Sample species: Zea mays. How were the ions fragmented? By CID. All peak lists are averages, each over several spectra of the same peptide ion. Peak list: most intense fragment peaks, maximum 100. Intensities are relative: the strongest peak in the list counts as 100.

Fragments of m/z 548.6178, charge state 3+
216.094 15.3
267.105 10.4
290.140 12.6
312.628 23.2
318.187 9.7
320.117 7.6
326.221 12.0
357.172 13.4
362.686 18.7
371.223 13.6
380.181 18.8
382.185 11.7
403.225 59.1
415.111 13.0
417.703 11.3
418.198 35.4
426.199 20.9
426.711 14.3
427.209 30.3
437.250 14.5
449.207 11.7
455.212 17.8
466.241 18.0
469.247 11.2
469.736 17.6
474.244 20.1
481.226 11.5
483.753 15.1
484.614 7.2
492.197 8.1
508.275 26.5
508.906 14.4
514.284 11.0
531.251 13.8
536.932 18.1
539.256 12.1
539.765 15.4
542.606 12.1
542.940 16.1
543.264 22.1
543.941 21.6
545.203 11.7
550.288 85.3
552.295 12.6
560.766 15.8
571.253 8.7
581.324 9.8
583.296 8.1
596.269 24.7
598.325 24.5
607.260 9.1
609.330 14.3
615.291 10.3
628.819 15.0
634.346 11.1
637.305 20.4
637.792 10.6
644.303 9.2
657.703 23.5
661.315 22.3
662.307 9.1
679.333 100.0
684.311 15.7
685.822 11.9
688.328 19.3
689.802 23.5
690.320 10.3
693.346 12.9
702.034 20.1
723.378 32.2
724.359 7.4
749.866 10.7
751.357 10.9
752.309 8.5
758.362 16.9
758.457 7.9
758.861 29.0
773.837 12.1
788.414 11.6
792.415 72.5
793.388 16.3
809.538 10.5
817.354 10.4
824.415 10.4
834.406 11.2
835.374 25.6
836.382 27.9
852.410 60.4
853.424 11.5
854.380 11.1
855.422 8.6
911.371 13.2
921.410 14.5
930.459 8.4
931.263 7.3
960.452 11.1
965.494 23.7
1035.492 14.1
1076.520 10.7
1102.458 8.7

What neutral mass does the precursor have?
1642.832 Da, found by subtracting 1.00728 from the m/z and multiplying the difference by 3.

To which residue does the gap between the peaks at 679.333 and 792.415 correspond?
A difference of 113.082 is observed; it matches leucine or isoleucine (L/I), residue mass 113.084.

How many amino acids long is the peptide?
Residues: 13.

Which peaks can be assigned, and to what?
290.140 -> y2 +DR; 403.225 -> y3 +L; 550.288 -> y4 +F; 679.333 -> y5 +E; 792.415 -> y6 +L; 1035.492 -> y8 +NE; 637.305 -> y10^2+ +HT; 758.362 -> y12^2+ +LE; 371.223 -> b3 +KLE; 508.275 -> b4 +H; 609.330 -> b5 +T; 723.378 -> b6 +N; 852.410 -> b7 +E; 426.711 -> b7^2+; 965.494 -> b8 +L; 661.315 -> y5-H2O; 662.307 -> y5-NH3; 749.866 -> y12-NH3^2+; 834.406 -> b7-H2O; 835.374 -> b7-NH3; 417.703 -> b7-H2O^2+; 418.198 -> b7-NH3^2+; 474.244 -> b8-H2O^2+; 1076.520 -> b9-H2O; 539.256 -> b9-NH3^2+; 824.415 -> a7; 542.606 -> parent-H2O^3+; 542.940 -> parent-NH3^3+; 216.094 -> internal TN; 267.105 -> internal EH; 357.172 -> internal NEL; 539.765 -> b9-NH3^2+ iso1; 758.861 -> y12^2+ iso1; 853.424 -> b7 iso1

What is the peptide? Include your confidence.
  KLEHTNELEFLDR (confidence 99%)

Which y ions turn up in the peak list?
y2, y3, y4, y5, y6, y8, y10 and y12.

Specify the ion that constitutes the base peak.
At m/z 679.333: y5, corresponding to the last 5 residues (EFLDR), charge 1+.